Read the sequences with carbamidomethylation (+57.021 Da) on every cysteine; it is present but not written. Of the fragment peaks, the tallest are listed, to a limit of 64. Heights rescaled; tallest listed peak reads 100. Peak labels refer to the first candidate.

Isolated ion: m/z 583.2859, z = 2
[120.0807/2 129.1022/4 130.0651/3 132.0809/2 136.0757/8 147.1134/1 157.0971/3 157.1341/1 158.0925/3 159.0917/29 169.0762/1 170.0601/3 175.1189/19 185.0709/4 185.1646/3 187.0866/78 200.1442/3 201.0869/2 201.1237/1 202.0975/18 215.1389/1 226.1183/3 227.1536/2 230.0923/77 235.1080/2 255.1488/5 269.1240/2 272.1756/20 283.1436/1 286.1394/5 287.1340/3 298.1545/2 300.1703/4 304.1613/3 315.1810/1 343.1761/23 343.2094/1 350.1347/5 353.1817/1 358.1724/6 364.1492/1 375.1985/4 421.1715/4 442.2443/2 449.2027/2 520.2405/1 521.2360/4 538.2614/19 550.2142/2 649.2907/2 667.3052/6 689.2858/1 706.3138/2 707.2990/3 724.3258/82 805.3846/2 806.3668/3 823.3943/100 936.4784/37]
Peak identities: {"175.12": "y1+", "304.16": "y2+", "375.20": "y3+", "538.26": "y4+", "667.31": "y5+", "724.33": "y6+", "823.39": "y7+", "936.48": "y8+", "230.09": "b1+", "343.18": "b2+", "442.24": "b3+", "158.09": "y1-NH3+", "287.13": "y2-NH3+", "358.17": "y3-NH3+", "521.24": "y4-NH3+", "649.29": "y5-H2O+", "706.31": "y6-H2O+", "707.30": "y6-NH3+", "805.38": "y7-H2O+", "806.37": "y7-NH3+", "202.10": "a1+", "315.18": "a2+", "129.10": "internal VG-CO", "157.10": "internal VG", "201.09": "internal AE", "235.11": "internal YA", "286.14": "internal VGE", "350.13": "internal GEY", "364.15": "internal EYA", "421.17": "internal GEYA", "449.20": "internal VGEY", "136.08": "immonium Y", "159.09": "immonium W"}
Potential peptides:
1) [+43.0058]-WIVGEYAER (0.99)
Mods: carbamylation on the N-terminus; Mass error: +0.7 ppm; Cleavages seen: 8 of 8

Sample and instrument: Organism(s): Homo sapiens. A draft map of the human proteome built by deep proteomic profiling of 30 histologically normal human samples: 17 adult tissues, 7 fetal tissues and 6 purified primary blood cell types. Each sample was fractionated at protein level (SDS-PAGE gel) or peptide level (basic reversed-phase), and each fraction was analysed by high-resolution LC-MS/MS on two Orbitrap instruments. Sample conditions: clinical group: histologically normal; time: adult; material: monocytes; extract: basic reversed-phase peptide fractionation; method: basic reversed-phase fractionation, LTQ Orbitrap Elite; fraction: 11. The technique used to fragment the peptides was HCD.